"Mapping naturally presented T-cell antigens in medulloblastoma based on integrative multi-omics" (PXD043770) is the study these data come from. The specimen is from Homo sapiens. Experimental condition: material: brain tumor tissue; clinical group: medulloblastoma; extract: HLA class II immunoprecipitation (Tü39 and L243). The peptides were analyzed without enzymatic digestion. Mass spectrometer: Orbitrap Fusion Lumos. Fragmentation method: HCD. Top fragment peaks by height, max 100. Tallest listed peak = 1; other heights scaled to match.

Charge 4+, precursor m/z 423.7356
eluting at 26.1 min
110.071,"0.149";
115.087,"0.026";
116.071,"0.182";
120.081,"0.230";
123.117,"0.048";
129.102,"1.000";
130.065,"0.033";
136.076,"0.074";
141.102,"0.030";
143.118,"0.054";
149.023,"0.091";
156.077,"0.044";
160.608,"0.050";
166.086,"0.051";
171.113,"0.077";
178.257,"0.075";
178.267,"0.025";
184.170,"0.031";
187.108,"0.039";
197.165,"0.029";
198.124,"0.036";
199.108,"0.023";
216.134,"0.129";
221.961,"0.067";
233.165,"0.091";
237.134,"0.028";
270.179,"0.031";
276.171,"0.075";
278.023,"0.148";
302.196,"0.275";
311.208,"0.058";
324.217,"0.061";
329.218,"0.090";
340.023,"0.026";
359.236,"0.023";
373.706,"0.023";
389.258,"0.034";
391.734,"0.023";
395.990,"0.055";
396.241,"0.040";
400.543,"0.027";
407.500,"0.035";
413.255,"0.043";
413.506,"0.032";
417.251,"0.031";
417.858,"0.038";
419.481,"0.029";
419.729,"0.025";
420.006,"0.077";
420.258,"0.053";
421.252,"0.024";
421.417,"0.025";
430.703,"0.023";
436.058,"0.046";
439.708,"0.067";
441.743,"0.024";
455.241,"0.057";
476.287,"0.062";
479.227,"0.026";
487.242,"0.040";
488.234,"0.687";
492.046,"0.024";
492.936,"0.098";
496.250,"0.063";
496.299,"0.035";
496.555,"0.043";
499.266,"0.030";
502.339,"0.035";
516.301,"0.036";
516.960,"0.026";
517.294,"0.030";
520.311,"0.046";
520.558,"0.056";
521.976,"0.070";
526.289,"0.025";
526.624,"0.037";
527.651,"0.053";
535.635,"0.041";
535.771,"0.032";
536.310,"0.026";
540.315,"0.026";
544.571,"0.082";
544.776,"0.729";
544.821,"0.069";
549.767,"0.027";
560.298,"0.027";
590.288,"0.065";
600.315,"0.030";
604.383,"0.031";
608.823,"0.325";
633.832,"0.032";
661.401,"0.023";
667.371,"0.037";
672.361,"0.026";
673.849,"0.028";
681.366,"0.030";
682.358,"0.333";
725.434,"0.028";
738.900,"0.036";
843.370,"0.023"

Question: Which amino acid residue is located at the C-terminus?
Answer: The residue is proline (P).

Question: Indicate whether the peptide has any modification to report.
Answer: No reportable modification.

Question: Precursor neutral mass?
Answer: 1690.913 Da, which is the difference m/z − 1.00728 multiplied by 4.

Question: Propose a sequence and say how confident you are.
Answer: SKIFKLGGRDSRSGSP, probability 99%

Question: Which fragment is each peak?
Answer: 116.071 -> y1, 120.081 -> F immonium, 143.118 -> LG-CO internal, 171.113 -> LG internal, 198.124 -> b2-H2O, 199.108 -> b2-NH3, 216.134 -> b2, 276.171 -> FK internal, 311.208 -> b3-H2O, 329.218 -> b3, 359.236 -> b6^2, 419.481 -> precursor-NH3^4, 419.729 -> precursor-NH3^4 isotope, 455.241 -> y13^3, 476.287 -> b4, 479.227 -> y10-H2O^2, 488.234 -> y10^2, 492.936 -> y14^3, 502.339 -> IFKL internal, 526.289 -> b15^3, 526.624 -> b15^3 isotope, 535.635 -> y15^3, 535.771 -> y11-H2O^2, 544.776 -> y11^2, 590.288 -> y6, 600.315 -> y12-NH3^2, 604.383 -> b5, 608.823 -> y12^2, 673.849 -> y13-NH3^2, 682.358 -> y13^2, 738.900 -> y14^2

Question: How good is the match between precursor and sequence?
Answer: A theoretical m/z of 423.7351 puts the error at +1.1 ppm.

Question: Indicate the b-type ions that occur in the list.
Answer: b2, b3, b4, b5, b6 and b15.